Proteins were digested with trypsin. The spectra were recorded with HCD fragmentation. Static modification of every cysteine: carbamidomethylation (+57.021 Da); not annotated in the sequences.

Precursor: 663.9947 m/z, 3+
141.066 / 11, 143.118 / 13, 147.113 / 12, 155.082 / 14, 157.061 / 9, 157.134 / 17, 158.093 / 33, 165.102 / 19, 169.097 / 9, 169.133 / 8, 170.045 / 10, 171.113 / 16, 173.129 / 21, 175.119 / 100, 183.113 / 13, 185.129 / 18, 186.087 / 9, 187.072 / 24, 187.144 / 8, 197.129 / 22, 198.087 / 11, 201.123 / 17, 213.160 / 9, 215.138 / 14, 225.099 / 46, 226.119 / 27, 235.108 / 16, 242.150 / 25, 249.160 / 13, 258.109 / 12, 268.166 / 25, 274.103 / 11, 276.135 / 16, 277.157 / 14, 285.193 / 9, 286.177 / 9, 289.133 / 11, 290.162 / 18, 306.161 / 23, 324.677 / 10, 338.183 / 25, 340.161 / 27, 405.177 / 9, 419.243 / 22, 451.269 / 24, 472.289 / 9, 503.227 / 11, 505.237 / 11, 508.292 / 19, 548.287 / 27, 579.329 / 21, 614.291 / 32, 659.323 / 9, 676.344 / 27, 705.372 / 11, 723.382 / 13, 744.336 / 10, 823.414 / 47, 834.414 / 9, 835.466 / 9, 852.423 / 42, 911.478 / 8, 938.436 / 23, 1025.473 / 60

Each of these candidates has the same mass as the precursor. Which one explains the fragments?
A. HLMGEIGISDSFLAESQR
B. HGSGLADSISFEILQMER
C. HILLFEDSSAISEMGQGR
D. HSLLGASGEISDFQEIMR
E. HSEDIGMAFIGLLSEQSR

Option D: HSLLGASGEISDFQEIMR. b and y ions matched in the spectrum: 1 for A, 2 for B, 1 for C, 16 for D and 3 for E.

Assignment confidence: near certain, 99%
Assigned peaks:
* 143.12 = LG-CO internal
* 158.09 = y1-NH3+
* 171.11 = LG internal
* 173.13 = SL-CO internal
* 175.12 = y1+
* 183.11 = SL-H2O internal
* 187.07 = GE internal
* 201.12 = SL internal
* 225.10 = b2+
* 242.15 = LGA internal
* 258.11 = QE internal
* 274.10 = SGE internal
* 276.14 = FQ internal
* 289.13 = y2-NH3+
* 290.16 = b6++
* 306.16 = y2+
* 324.68 = b7-H2O++
* 338.18 = b3+
* 405.18 = FQE internal
* 419.24 = y3+
* 451.27 = b4+
* 508.29 = b5+
* 548.29 = y4+
* 579.33 = b6+
* 659.32 = y5-NH3+
* 676.34 = y5+
* 705.37 = b8-H2O+
* 723.38 = b8+
* 823.41 = y6+
* 834.41 = b9-H2O+
* 852.42 = b9+
* 938.44 = y7+
* 1025.47 = y8+